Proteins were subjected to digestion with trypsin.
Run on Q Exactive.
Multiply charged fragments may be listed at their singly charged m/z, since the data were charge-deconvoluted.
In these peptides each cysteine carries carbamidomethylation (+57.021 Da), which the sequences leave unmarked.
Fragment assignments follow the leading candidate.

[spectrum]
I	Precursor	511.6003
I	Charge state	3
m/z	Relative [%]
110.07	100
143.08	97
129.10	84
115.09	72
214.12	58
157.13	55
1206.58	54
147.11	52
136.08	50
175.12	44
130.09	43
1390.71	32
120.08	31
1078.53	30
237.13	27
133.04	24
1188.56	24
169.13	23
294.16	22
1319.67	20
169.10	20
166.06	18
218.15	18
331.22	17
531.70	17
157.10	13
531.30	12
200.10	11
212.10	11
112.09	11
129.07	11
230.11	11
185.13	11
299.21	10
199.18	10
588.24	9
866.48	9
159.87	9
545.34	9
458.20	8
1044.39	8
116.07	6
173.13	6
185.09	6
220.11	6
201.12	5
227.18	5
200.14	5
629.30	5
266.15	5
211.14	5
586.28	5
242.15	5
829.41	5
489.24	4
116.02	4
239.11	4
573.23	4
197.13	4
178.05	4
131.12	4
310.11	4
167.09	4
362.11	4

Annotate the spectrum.
* 175.12 = y1 +R
* 331.22 = y2 +R
* 531.30 = y4 +AE
* 266.15 = y4^2
* 489.24 = y8^2
* 1078.53 = y9 +T
* 1206.58 = y10 +Q
* 1319.67 = y11 +I
* 1390.71 = y12 +A
* 143.08 = b2 +AA
* 214.12 = b3 +A
* 629.30 = y5-NH3
* 829.41 = y7-NH3
* 1188.56 = y10-H2O
* 115.09 = a2
* 112.09 = immonium R-NH3

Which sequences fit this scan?
AAAIQTMSLDAERR - confident, 99%

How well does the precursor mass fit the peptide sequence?
Theoretical m/z = 511.5998, thus error = +0.9 ppm.